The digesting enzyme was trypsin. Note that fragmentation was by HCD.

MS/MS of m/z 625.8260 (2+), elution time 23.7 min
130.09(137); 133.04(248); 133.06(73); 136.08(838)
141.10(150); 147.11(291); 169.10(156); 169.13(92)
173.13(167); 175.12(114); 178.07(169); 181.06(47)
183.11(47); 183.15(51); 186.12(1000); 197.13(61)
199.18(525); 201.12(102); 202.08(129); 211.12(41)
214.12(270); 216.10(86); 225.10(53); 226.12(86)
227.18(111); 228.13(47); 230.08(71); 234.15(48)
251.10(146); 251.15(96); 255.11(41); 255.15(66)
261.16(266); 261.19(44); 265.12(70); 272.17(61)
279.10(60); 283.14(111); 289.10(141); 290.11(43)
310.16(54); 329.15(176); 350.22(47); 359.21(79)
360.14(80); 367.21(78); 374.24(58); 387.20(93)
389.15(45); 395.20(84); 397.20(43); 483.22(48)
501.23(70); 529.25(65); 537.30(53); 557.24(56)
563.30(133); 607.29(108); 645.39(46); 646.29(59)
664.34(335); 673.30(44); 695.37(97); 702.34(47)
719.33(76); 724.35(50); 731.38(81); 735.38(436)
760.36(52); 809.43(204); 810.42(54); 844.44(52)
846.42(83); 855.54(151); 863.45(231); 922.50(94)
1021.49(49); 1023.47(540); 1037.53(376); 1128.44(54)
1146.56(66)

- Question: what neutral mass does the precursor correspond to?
  1249.637 Da [(m/z − 1.00728) × 2].

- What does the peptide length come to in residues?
  It has 11 residues.

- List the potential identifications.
  NVDINASYINK
Reliability: confident, 98%

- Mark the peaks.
  130.09: y1-NH3
136.08: imm(Y)
147.11: y1
186.12: a2
214.12: b2
261.16: y2
329.15: b3
374.24: y3
537.30: y4
695.37: y6
922.50: y8
1037.53: y9
Probable co-eluting peptide: LIC(+57.02)QATGFSPR, 2+, precursor 625.32. Ions: y1 175.12, b2 227.18, y2 272.17, y3 359.21, b3 387.20, y5 563.30, y6 664.34, y7 735.38, y9 1023.47